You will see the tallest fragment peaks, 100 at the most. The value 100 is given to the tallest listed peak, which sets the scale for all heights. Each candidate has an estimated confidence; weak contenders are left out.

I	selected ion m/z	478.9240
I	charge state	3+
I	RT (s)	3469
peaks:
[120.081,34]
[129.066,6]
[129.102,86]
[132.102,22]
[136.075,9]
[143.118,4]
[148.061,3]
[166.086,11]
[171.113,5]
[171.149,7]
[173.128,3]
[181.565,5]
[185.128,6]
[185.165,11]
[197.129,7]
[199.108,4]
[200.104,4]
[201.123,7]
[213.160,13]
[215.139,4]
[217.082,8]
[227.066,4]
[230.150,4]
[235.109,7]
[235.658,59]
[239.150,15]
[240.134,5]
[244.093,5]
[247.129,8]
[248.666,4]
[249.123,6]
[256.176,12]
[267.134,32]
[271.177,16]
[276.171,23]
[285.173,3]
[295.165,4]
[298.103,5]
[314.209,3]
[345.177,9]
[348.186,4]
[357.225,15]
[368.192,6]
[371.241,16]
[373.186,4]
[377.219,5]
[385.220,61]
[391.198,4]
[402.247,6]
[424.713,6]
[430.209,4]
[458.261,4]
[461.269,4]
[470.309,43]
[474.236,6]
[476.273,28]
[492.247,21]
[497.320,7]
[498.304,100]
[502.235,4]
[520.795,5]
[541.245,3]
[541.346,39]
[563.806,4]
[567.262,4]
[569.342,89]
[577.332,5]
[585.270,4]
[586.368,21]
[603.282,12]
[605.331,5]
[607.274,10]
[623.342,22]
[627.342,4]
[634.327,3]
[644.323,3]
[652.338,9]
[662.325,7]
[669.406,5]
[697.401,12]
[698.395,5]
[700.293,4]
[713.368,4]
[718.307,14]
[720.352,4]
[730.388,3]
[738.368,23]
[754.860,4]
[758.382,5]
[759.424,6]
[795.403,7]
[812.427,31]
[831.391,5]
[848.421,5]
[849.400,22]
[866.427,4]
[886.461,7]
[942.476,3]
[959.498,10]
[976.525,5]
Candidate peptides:
  VREIAQDFKTDL (secure, 99%)
PTMs: none
Error: -0.9 ppm
Share of listed intensity explained: 58%
Bonds covered: 9 of 11
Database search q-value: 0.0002
Observed mass: 1433.750 Da
Peaks accounted for:
* 120.081 = b2-17^2+
* 132.102 = y1
* 185.128 = internal IA
* 200.104 = internal AQ
* 217.082 = internal TD
* 230.150 = internal KT
* 239.150 = b2-17
* 244.093 = internal QD
* 247.129 = y2
* 256.176 = b2
* 276.171 = b5-18^2+
* 285.173 = b5^2+
* 345.177 = internal KTD
* 357.225 = a3
* 368.192 = b3-17
* 377.219 = internal FKT
* 385.220 = b3
* 391.198 = internal DFK
* 424.713 = y7-18^2+
* 458.261 = y4-18
* 470.309 = a4
* 476.273 = y4
* 492.247 = internal DFKT
* 498.304 = b4
* 541.346 = a5
* 569.342 = b5
* 605.331 = y5-18
* 623.342 = y5
* 652.338 = b11^2+
* 669.406 = a6
* 697.401 = b6
* 720.352 = y6-18
* 738.368 = y6
* 795.403 = b7-17
* 812.427 = b7
* 848.421 = y7-18
* 849.400 = y7-17
* 866.427 = y7
* 942.476 = b8-17
* 959.498 = b8

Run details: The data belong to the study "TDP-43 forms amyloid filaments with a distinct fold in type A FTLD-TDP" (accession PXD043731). Organism(s): Homo sapiens. For digestion, chymotrypsin was used. Recorded with HCD fragmentation (instrument: Orbitrap Eclipse).